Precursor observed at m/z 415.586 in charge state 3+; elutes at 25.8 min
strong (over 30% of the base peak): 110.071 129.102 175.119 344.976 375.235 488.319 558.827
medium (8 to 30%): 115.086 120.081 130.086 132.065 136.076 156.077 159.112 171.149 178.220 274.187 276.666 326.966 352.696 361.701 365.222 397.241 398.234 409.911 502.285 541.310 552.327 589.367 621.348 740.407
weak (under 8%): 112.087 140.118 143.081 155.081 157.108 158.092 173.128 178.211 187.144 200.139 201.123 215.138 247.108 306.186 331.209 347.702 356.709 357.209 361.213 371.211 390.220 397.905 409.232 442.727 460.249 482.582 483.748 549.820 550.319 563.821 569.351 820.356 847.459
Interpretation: KLRGNSTLTVR, confident
PTMs: none
Formula: C52H97N19O16
Matched intensity: 45%
Bond coverage: 9 of 10
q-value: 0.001
From protein: Myotubularin-related protein 13 (SBF2, Q86WG5)
Protein positions: 1247-1257
Precursor neutral mass: 1243.736 Da
Residues whose order the peaks leave open: G4-N5
Ion assignments:
mz,ion
175.119,y1
274.187,y2
375.235,y3
488.319,y4
589.367,y5
847.459,y8
502.285,y9²⁺
558.827,y10²⁺
569.351,b5
157.108,y1-H2O
158.092,y1-NH3
549.820,y10-H2O²⁺
550.319,y10-NH3²⁺
552.327,b5-NH3
276.666,b5-NH3²⁺
740.407,b7-NH3
409.911,precursor-NH3³⁺
173.128,int(TV-CO)
187.144,int(TL-CO)
201.123,int(TV)
215.138,int(TL)
112.087,R-NH3 immonium

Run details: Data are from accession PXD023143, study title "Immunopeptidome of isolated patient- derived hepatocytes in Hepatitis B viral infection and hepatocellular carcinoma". The sample was taken from Homo sapiens. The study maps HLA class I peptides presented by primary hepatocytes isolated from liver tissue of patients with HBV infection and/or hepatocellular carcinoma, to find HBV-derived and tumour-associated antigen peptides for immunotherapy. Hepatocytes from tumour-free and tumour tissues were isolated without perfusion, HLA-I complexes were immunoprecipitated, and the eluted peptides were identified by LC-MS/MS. The sample: extract: HLA-I bound peptides (immunoprecipitation). Proteolytic digestion was not part of the sample preparation. Instrument: Orbitrap Fusion Lumos, HCD.